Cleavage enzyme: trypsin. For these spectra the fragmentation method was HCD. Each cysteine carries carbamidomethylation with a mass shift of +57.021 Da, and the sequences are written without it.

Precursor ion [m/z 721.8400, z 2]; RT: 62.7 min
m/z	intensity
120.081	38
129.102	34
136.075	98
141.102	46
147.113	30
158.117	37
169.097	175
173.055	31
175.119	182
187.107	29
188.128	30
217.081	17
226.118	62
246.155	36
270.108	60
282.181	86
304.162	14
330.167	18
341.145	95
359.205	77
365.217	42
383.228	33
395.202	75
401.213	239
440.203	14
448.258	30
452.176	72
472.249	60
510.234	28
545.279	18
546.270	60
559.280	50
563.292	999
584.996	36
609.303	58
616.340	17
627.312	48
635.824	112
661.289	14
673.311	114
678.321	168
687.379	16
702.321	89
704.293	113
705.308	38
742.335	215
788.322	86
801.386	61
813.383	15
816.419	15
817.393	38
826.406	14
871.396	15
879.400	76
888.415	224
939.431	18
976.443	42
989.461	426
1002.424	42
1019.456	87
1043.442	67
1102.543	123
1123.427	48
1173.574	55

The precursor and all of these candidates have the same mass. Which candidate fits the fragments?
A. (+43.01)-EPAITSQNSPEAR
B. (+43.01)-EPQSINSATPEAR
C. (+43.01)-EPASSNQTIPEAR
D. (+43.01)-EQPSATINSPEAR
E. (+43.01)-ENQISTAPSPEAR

A, (+43.01)-EPAITSQNSPEAR.

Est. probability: 90%
Identified fragments: y1 = 175.119, y2 = 246.155, y4 = 472.249, y5 = 559.280, y7 = 801.386, y8 = 888.415, y9 = 989.461, y10 = 1102.543, y11 = 1173.574, y12^2 = 635.824, b1 = 173.055, b2 = 270.108, b3 = 341.145, y8-NH3 = 871.396, y12-NH3^2 = 627.312, internal PAI = 282.181, internal PAIT = 383.228